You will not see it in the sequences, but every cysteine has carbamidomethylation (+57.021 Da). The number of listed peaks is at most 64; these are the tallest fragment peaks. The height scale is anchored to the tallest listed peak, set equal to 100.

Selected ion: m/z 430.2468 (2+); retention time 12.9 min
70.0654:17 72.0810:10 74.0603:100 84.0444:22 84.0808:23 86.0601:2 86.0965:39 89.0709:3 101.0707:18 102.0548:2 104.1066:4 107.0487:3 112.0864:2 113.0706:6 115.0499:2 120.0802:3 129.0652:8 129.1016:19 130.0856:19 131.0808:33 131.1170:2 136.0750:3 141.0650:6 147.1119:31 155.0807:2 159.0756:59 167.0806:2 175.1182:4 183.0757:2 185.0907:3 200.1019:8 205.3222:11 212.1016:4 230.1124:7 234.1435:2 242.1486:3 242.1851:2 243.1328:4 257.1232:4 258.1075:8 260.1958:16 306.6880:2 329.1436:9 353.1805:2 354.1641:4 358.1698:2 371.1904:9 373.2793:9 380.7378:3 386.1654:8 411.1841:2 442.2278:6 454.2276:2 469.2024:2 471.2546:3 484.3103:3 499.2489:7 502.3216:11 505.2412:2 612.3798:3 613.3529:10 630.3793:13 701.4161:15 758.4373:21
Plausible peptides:
1) TGAQELLK [0.99]
Modifications: none | Elemental formula: C37H66N10O13 | Calculated mass: 858.4811 Da | Precursor mass error: -2.4 ppm | Intensity explained: 83% | Bonds covered: 7 of 7 | Precursor neutral mass: 858.479 Da
Assignments:
a1 74.0603
immonium E-H2O 84.0444
immonium K-NH3 84.0808
immonium L/I 86.0965
immonium Q 101.0707
immonium E 102.0548
internal GA 129.0652
y1-H2O 129.1016
y1-NH3 130.0856
a2 131.0808
b2-H2O 141.0650
y1 147.1119
b2 159.0756
internal AQ 200.1019
b3-H2O 212.1016
b3 230.1124
y2-H2O 242.1851
internal EL 243.1328
internal GAQ 257.1232
internal QE 258.1075
y2 260.1958
y5-H2O(2+) 306.6880
internal AQE 329.1436
internal QEL-H2O 353.1805
b4 358.1698
internal QEL 371.1904
y3 373.2793
internal GAQE 386.1654
internal AQEL 442.2278
b5-H2O 469.2024
y4-H2O 484.3103
y4 502.3216
y5-NH3 613.3529
y5 630.3793
y6 701.4161
y7 758.4373

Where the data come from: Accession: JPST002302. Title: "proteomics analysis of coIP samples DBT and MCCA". Origin (species): Mus musculus. The sample: genotype: wild type; treatment: anti-DBT antibody pull-down. Protein cleavage by trypsin. Spectra from Q Exactive, fragmentation method HCD.